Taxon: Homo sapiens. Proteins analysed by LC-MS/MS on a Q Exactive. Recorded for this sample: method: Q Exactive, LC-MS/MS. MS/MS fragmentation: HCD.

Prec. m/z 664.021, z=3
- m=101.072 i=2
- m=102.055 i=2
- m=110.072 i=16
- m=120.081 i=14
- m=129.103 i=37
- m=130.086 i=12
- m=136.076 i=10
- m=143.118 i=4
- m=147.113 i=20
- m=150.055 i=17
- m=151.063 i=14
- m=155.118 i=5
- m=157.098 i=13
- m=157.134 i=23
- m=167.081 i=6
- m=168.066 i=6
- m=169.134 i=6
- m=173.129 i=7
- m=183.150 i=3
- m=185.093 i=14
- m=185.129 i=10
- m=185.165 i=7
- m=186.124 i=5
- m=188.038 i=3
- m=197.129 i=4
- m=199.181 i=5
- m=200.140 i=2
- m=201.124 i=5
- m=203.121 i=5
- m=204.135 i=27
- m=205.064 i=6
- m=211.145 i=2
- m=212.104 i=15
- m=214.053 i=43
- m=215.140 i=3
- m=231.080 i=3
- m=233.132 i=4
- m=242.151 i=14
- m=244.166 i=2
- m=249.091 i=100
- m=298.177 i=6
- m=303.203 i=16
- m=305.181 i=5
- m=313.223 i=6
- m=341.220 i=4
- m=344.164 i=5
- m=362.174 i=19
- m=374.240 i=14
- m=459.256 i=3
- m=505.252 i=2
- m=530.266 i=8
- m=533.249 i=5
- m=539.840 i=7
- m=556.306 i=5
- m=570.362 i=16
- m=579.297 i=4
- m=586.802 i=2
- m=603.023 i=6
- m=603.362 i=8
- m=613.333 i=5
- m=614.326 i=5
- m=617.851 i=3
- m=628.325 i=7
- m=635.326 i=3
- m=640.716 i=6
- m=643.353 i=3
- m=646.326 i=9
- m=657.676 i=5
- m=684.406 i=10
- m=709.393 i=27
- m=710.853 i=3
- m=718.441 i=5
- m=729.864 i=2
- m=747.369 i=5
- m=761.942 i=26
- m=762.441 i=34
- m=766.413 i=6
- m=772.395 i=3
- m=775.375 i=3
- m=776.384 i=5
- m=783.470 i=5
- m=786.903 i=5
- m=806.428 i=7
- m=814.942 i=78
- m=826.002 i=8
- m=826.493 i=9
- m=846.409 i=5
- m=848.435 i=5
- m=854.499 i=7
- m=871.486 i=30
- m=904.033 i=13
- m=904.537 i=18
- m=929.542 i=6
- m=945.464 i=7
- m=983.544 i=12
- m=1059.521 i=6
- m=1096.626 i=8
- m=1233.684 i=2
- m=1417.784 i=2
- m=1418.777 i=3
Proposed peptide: TM[Oxidation]LPNPSHLEAVNPVAVGK
ID confidence: 0.99
PTMs: oxidation on M2; Matched intensity: 53%; Bonds covered: 15 of 18; Order not shown by the fragments: T1-M2, P6-S7, P14-V15
Ion assignments: b2 at 249.09, y16++ at 814.94, y1-H2O at 129.10, y17++ at 871.49, y2 at 204.14, y14++ at 709.39, y1 at 147.11, b3 at 362.17, imm. H at 110.07, y3 at 303.20, y6 at 570.36, internal-PN at 212.10, b2-CH4SO at 185.09, y4 at 374.24, internal-VG at 157.10, y10 at 983.54, y1-NH3 at 130.09, y7 at 684.41, y11 at 1096.63, y9 at 854.50, y16-NH3++ at 806.43, internal-PV-CO at 169.13, b3-CH4SO at 298.18, y15++ at 766.41, y2-H2O at 186.12, internal-PNPSH at 533.25, b3-H2O at 344.16, y8 at 783.47, internal-PV at 197.13, internal-LP-CO at 183.15, b2-H2O at 231.08, b13++ at 710.85, y14 13C at 1418.78, y12 at 1233.68, internal-LP at 211.15, imm. E at 102.06, y14 at 1417.78